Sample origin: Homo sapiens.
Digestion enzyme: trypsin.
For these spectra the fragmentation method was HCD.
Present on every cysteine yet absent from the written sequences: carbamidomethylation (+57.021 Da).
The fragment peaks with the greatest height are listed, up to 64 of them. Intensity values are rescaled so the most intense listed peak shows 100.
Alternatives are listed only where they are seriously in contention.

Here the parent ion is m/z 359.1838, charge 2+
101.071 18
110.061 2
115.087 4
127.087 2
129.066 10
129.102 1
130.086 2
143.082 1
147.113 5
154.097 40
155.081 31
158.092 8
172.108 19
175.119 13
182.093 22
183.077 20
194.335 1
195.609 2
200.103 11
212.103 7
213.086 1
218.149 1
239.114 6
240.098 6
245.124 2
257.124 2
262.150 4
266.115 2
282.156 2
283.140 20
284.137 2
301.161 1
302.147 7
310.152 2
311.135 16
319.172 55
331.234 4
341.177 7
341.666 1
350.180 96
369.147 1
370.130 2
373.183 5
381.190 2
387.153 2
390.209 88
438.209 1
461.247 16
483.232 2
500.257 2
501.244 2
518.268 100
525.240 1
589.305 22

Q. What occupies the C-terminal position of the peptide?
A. Arginine, symbol R.

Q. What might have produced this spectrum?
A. QAGAAGSR
ID confidence: very strong, 99%

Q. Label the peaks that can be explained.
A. y1 +R (175.119), y2 +S (262.150), y3 +G (319.172), y4 +A (390.209), y4 2+ (195.609), y5 +A (461.247), y6 +G (518.268), y7 +A (589.305), b2 +QA (200.103), b3 +G (257.124), y1-NH3 (158.092), y2-NH3 (245.124), y3-H2O (301.161), y3-NH3 (302.147), y4-NH3 (373.183), y6-H2O (500.257), y6-NH3 (501.244), b2-H2O (182.093), b2-NH3 (183.077), b3-H2O (239.114), b3-NH3 (240.098), b4-H2O (310.152), b4-NH3 (311.135), b5-H2O (381.190), b6-H2O (438.209), b7-H2O (525.240), a1 (101.071), a2 (172.108), parent-H2O 2+ (350.180), internal AA-CO (115.087), internal AG (129.066), internal AA (143.082)

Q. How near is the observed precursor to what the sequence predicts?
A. A theoretical m/z of 359.1856 puts the error at -4.9 ppm.